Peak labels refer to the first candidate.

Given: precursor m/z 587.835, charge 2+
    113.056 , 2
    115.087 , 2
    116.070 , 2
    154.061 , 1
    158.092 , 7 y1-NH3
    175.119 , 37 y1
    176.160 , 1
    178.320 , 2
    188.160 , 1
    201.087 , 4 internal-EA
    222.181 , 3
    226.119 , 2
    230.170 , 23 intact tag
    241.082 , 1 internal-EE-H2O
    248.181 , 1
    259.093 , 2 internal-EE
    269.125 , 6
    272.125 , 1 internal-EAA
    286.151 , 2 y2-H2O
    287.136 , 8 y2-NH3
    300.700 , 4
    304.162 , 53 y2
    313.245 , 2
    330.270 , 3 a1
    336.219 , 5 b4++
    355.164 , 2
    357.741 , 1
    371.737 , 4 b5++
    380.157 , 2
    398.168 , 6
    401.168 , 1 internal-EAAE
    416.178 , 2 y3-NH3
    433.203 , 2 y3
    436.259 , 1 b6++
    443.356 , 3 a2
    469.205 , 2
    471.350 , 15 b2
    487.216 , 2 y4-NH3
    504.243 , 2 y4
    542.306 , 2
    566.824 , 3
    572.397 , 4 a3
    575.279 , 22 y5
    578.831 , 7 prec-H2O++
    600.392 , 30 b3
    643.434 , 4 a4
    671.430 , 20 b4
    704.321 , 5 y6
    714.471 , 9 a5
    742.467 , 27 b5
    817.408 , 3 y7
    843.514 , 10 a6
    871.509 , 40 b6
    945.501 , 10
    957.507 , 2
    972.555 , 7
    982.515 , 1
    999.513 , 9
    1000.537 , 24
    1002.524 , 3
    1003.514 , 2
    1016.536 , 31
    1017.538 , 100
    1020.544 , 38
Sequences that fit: {"[TMT6plex]-KLEAAEER": 0.60, "K[TMT6plex]LEAAEER": 0.35}
These differ only in where the modification sits.
Neutral mass: 1173.655 Da

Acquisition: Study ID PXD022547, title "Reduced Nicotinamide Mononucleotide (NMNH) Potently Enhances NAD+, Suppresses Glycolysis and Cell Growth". The sample comes from Homo sapiens. Sample conditions: material: cultured cells. Digestion: trypsin. Spectra from Orbitrap Fusion Lumos, fragmentation method HCD.